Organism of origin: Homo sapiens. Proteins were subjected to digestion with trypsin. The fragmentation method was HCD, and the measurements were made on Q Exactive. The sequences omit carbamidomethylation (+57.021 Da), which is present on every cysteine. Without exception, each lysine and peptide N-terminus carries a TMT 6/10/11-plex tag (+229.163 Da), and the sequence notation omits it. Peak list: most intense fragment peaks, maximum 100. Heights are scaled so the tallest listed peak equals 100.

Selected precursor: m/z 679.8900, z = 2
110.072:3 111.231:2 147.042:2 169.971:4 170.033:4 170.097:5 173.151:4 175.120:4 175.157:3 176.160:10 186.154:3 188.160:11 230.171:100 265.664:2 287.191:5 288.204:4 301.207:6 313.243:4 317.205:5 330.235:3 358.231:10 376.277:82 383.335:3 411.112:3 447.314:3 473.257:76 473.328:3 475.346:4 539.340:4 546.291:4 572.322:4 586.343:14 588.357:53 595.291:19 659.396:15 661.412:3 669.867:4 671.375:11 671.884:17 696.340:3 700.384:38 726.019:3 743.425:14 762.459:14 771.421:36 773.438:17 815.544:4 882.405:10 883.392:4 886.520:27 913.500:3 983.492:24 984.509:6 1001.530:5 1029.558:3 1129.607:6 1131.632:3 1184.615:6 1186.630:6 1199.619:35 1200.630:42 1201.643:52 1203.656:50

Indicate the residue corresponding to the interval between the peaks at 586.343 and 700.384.
A gap of 114.041 fits asparagine (N), residue mass 114.043.

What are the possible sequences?
GADINAPDK (prob. 99%)

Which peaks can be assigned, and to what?
230.17 is cleaved tag, 287.19 is b1, 330.24 is a2, 358.23 is b2, 376.28 is y1, 473.26 is b3, 586.34 is b4, 588.36 is y3, 659.40 is y4, 671.38 is parent-NH3^2, 700.38 is b5, 743.43 is a6, 771.42 is b6, 773.44 is y5, 886.52 is y6, 983.49 is b8
Apparently also in the isolation window: SYDTGEVK/2 at m/z 678.88, with 475.35 is y2, 595.29 is b3, 661.41 is y4, 696.34 is b4, 762.46 is y5, 882.41 is b6